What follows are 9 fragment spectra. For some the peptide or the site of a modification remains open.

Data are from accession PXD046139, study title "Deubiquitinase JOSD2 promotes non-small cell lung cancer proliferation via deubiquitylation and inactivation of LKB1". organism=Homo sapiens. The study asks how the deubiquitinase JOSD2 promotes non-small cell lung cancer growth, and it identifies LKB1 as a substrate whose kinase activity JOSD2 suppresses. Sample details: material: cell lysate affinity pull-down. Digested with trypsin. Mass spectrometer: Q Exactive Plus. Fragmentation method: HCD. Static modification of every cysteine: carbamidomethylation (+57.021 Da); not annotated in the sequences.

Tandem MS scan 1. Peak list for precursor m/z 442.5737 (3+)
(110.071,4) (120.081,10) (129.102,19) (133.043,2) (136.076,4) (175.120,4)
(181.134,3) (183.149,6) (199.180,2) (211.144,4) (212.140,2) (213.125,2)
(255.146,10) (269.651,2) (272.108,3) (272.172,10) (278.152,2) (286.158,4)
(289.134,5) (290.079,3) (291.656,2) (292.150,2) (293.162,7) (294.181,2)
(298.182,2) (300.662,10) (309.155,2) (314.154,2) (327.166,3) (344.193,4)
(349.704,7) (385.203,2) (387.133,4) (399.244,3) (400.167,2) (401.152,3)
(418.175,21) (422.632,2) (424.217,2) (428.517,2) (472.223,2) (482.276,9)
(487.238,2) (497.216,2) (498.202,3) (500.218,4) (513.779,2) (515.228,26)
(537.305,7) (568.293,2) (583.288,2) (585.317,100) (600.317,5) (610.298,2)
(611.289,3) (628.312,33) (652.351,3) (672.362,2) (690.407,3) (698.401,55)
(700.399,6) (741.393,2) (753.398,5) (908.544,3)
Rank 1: KCEPIIMT(-18.01)VPR (confidence 0.85)
Monoisotopic mass: 1324.6995 Da | Bonds covered: 7 of 10
Explained peaks:
- 133.043: imm(C(cam))
- 175.120: y1
- 183.149: int. PI-CO
- 211.144: int. PI
- 255.146: y2-NH3
- 272.108: b2-NH3
- 272.172: y2
- 289.134: b2
- 290.079: int. CE
- 293.162: y5^2+
- 314.154: int. MT(-18.01)V
- 349.704: y6^2+
- 387.133: int. CEP
- 400.167: b3-H2O
- 401.152: b3-NH3
- 418.175: b3
- 497.216: b4-H2O
- 498.202: b4-NH3
- 500.218: int. CEPI
- 515.228: b4
- 568.293: y5-NH3
- 585.317: y5
- 600.317: a5
- 610.298: b5-H2O
- 611.289: b5-NH3
- 628.312: b5
- 698.401: y6
- 741.393: b6
- 908.544: y8

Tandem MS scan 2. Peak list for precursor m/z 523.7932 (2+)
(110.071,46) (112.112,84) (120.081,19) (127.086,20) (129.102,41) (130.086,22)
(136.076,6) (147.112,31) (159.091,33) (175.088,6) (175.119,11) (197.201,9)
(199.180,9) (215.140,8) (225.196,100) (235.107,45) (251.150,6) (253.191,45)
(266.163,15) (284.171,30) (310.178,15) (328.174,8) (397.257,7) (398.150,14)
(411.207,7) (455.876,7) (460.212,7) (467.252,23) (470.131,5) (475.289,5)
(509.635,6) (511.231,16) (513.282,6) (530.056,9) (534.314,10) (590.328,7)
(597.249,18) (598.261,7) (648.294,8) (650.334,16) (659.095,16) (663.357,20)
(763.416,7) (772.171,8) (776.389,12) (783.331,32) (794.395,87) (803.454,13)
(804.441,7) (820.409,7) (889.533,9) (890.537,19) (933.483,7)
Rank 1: no confident match

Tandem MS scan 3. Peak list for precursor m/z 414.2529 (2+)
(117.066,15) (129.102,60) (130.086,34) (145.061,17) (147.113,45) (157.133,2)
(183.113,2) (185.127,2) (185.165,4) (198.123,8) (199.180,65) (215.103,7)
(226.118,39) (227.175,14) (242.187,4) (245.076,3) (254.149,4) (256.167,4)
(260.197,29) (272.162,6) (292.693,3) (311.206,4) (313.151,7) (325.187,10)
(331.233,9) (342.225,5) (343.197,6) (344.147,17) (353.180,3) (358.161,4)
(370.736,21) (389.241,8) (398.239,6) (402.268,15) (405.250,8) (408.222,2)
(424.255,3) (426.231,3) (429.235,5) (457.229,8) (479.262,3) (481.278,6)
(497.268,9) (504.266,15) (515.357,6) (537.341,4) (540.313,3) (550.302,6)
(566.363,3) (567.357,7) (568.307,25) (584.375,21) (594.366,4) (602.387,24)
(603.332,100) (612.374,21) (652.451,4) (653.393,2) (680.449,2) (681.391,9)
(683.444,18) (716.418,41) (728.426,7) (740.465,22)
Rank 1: SGVS(-18.01)LAALK (confidence 0.85)
Monoisotopic mass: 826.4913 Da | Bonds covered: 8 of 8
Explained peaks:
- 117.066: a2
- 129.102: y1-H2O
- 130.086: y1-NH3
- 145.061: b2
- 147.113: y1
- 157.133: int. LA-CO
- 183.113: int. S(-18.01)L
- 185.127: int. LA
- 226.118: b3-H2O
- 242.187: y2-H2O
- 254.149: int. S(-18.01)LA
- 256.167: int. LAA
- 260.197: y2
- 292.693: y6^2+
- 313.151: b4
- 325.187: int. S(-18.01)LAA
- 331.233: y3
- 342.225: y7^2+
- 370.736: y8^2+
- 398.239: a5
- 402.268: y4
- 405.250: p-H2O^2+
- 408.222: b5-H2O
- 426.231: b5
- 479.262: b6-H2O
- 497.268: b6
- 515.357: y5
- 540.313: a7
- 550.302: b7-H2O
- 566.363: y6-H2O
- 567.357: y6-NH3
- 568.307: b7
- 584.375: y6
- 653.393: a8
- 681.391: b8
- 683.444: y7
- 740.465: y8

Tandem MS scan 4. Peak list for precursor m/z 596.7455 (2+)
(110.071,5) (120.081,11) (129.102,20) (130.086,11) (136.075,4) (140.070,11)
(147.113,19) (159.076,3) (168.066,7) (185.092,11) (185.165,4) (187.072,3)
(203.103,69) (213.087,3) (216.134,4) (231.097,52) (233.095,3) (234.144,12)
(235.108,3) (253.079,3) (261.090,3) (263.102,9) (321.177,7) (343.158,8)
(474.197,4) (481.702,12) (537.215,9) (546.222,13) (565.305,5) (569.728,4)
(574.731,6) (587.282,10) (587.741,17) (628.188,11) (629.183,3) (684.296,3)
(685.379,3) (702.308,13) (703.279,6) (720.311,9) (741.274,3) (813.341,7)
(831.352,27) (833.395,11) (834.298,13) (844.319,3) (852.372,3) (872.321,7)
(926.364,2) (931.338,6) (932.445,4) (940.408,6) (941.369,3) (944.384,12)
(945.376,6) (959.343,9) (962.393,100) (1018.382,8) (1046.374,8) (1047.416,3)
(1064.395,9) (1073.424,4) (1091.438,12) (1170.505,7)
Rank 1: TEMEDLMSSK plus a sodium ion in place of a proton (+21.982 Da), site not determined (confidence 0.90)
Species: Homo sapiens
Explained peaks:
- 129.102: y1-H2O
- 130.086: y1-NH3
- 147.113: y1
- 203.103: a2
- 213.087: b2-H2O
- 216.134: y2-H2O
- 231.097: b2
- 233.095: int. EM-CO
- 234.144: y2
- 261.090: int. EM
- 321.177: y3
- 481.702: y8^2+
- 537.215: y9-H2O^2+
- 546.222: y9^2+
- 565.305: y5
- 587.741: p-H2O^2+
- 628.188: b5
- 684.296: y6-H2O
- 702.308: y6
- 741.274: b6
- 813.341: y7-H2O
- 831.352: y7
- 844.319: a7
- 872.321: b7
- 944.384: y8-H2O
- 945.376: y8-NH3
- 959.343: b8
- 962.393: y8
- 1018.382: a9
- 1046.374: b9
- 1073.424: y9-H2O
- 1091.438: y9

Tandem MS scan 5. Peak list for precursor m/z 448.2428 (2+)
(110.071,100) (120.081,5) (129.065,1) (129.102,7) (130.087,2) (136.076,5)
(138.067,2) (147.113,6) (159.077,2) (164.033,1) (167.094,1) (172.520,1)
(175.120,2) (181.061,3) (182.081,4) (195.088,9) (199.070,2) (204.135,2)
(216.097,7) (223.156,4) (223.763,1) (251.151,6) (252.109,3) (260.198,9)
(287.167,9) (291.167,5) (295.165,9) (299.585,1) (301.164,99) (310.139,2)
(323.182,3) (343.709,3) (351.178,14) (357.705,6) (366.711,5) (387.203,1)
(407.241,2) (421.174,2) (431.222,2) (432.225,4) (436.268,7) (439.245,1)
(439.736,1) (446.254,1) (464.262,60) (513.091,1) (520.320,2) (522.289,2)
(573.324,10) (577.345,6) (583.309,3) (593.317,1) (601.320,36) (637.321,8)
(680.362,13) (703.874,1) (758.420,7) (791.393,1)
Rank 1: HGGVIHIY (confidence 0.99)
Monoisotopic mass: 894.4712 Da | Bonds covered: 7 of 7 | Species: Homo sapiens
Explained peaks:
- 110.071: imm(H)
- 136.076: imm(Y)
- 167.094: a2
- 182.081: y1
- 195.088: b2
- 223.156: int. IH-CO
- 251.151: int. IH
- 252.109: b3
- 295.165: y2
- 301.164: b6^2+
- 323.182: a4
- 351.178: b4
- 357.705: b7^2+
- 407.241: int. GVIH
- 432.225: y3
- 436.268: a5
- 446.254: b5-H2O
- 464.262: b5
- 573.324: a6
- 583.309: b6-H2O
- 601.320: b6
- 758.420: y7

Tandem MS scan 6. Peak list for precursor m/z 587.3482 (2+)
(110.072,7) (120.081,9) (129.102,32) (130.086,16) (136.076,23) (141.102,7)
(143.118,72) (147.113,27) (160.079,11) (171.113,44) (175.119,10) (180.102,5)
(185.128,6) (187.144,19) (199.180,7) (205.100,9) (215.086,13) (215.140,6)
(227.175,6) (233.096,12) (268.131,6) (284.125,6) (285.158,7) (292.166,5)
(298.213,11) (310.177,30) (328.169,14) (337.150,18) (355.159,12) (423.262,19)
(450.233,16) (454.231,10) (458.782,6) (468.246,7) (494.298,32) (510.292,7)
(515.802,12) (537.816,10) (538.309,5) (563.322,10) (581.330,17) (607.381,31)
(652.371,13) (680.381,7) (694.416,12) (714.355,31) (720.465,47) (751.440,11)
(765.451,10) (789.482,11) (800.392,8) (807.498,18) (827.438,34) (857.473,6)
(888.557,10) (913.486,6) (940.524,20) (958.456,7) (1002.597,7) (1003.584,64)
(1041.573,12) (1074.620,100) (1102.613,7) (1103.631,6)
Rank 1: VAN(-17.03)VSLLALYK (confidence 0.70)
Explained peaks:
- 129.102: y1-H2O
- 130.086: y1-NH3
- 136.076: imm(Y)
- 143.118: a2
- 147.113: y1
- 171.113: b2
- 185.128: int. LA
- 199.180: int. LL-CO
- 227.175: int. LL
- 268.131: b3
- 284.125: int. N(-17.03)VS
- 292.166: y2-H2O
- 298.213: int. LLA
- 310.177: y2
- 355.159: int. AN(-17.03)VS
- 423.262: y3
- 454.231: b5
- 494.298: y4
- 537.816: y10^2+
- 607.381: y5
- 720.465: y6
- 751.440: b8
- 789.482: y7-H2O
- 807.498: y7
- 888.557: y8-H2O
- 1003.584: y9
- 1074.620: y10

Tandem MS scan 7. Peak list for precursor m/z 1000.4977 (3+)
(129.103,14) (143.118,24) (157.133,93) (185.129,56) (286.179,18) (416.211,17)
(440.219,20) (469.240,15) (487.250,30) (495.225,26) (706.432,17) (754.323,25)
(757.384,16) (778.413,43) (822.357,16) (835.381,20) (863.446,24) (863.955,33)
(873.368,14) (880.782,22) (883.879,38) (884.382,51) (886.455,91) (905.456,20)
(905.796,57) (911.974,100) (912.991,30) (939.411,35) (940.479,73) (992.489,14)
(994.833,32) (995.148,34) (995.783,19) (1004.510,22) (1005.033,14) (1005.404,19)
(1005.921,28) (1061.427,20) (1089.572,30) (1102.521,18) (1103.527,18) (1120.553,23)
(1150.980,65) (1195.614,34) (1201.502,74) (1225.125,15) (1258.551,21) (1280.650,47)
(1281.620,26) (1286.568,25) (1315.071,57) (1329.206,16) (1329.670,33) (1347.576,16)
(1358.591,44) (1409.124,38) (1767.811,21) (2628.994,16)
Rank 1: GLDGPP(+15.99)GPDGLQGPP(+15.99)GPP(+15.99)GTSSVAHGFLITR (confidence 0.35)
Explained peaks:
- 143.118: a2
- 440.219: b5
- 706.432: y6
- 778.413: y15^2+
- 822.357: b9
- 863.446: y17^2+
- 863.955: y17^2+ iso1
- 905.456: y28^3+
- 905.796: y28^3+ iso1
- 911.974: y18^2+
- 940.479: y19^2+
- 994.833: p-NH3^3+
- 1004.510: y20^2+
- 1089.572: y22^2+
- 1102.521: b12-H2O
- 1103.527: b12-H2O iso1
- 1195.614: y24^2+
- 1280.650: y26^2+

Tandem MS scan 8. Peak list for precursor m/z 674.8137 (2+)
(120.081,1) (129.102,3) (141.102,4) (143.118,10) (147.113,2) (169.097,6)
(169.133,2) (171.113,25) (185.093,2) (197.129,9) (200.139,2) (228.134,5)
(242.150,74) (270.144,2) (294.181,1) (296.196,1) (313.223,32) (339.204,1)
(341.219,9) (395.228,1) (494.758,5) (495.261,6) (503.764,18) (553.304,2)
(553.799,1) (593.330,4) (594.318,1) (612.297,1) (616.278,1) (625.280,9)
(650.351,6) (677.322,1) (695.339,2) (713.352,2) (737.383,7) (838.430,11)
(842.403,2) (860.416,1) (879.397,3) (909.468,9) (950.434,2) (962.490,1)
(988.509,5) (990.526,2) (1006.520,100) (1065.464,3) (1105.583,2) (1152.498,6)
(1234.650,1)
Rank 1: VPSN(+0.98)ASWEQAMK (confidence 0.90)
Monoisotopic mass: 1347.6129 Da | Bonds covered: 6 of 11
Explained peaks:
- 129.102: y1-H2O
- 147.113: y1
- 169.133: a2
- 197.129: b2
- 616.278: y11-H2O^2+
- 625.280: y11^2+
- 879.397: y7
- 950.434: y8
- 1065.464: y9
- 1152.498: y10

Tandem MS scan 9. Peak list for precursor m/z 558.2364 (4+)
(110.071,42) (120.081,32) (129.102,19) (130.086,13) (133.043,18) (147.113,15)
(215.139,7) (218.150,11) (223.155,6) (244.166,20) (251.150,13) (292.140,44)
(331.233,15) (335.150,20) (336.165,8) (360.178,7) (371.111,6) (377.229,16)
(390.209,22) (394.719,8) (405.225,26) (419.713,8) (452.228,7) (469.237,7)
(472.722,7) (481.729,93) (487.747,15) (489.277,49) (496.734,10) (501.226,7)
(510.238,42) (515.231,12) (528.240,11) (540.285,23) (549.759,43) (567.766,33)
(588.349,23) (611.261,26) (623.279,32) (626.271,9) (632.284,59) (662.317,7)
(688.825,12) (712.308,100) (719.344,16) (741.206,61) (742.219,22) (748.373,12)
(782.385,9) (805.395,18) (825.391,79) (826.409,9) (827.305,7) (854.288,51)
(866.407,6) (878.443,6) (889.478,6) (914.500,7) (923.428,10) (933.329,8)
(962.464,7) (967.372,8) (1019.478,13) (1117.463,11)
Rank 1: ECCHGD(-18.01)LLECADDRADLAK (confidence 0.50); else E(-18.01)CCHGDLLECADDRADLAK (confidence 0.35)
Too few site-determining ions to place the modification firmly.
Explained peaks for the leading candidate:
- 110.071: imm(H)
- 129.102: y1-H2O
- 130.086: y1-NH3
- 133.043: imm(C(cam))
- 147.113: y1
- 218.150: y2
- 331.233: y3
- 371.111: b6^2+
- 394.719: y7^2+
- 452.228: y8^2+
- 487.747: y9^2+
- 567.766: y10^2+
- 623.279: y11-H2O^2+
- 632.284: y11^2+
- 688.825: y12^2+
- 741.206: b6
- 854.288: b7
- 967.372: b8